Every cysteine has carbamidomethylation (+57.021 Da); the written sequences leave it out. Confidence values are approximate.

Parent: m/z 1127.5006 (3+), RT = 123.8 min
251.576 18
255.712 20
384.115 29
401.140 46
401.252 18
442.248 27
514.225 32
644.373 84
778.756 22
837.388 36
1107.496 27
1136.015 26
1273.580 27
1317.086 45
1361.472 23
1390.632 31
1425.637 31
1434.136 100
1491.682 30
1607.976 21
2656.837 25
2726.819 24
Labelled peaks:
| m/z | ion |
|---|---|
| 384.115 | b4-17 |
| 401.140 | b4 |
| 514.225 | b5 |
| 644.373 | y5 |
| 837.388 | y13(2+) |
| 1107.496 | y18(2+) |
| 1136.015 | y19(2+) |
| 1273.580 | y22(2+) |
| 1317.086 | y23(2+) |
| 1390.632 | y24(2+) |
| 1425.637 | y25-17(2+) |
| 1434.136 | y25(2+) |
Candidates, best first: {"NNDGISFSSSTGPAWADSERDYTYDELLNR": "probable, 90%"}
Molecular formula: C144H210N40O55
Theoretical neutral mass: 3379.4865 Da
Matched intensity: 69%
Protein: Eukaryotic translation initiation factor 2 subunit 2 (EIF2S2, A0A671VTR2)
Species: Sparus aurata
Neutral mass: 3379.480 Da

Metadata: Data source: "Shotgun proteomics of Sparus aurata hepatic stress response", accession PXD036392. Species sampled: Sparus aurata. The proteins underwent trypsin digestion. Data were collected on Q Exactive.